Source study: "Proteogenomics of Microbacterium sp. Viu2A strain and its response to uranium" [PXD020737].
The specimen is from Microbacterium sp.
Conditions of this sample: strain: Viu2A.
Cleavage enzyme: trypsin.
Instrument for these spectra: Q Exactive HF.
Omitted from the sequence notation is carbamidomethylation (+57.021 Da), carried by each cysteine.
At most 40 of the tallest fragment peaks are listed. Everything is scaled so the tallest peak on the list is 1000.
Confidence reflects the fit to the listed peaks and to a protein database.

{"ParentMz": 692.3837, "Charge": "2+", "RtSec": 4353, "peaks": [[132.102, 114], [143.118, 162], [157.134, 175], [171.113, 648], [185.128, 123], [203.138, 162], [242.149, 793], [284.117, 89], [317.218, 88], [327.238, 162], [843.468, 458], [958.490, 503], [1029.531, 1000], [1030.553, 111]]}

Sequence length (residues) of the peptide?
It has 15 residues.

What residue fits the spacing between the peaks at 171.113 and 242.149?
A residue mass of 71.037, that of alanine (A), matches the observed gap of 71.036.

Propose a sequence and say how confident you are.
VAAIADGAREGGLAL
Estimated confidence: 99%

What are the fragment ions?
| m/z | ion |
|---|---|
| 132.102 | y1 |
| 203.138 | y2 |
| 843.468 | y9 |
| 958.490 | y10 |
| 1029.531 | y11 |
| 171.113 | b2 |
| 242.149 | b3 |
| 185.128 | y2-H2O |
| 143.118 | a2 |

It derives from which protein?
50S ribosomal protein L18 (rplR, A0ACD4B450, Microbacterium maritypicum), residues 105 to 119.

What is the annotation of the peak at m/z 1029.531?
The identity of the m/z 1029.531 peak is y11: the last 11 residues (ADGAREGGLAL), charge 1+.

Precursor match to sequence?
The calculated m/z comes out at 692.3832, for an error of +0.8 ppm.

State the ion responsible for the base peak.
What appears at m/z 1029.531 is y11, namely the last 11 residues (ADGAREGGLAL), charge 1+.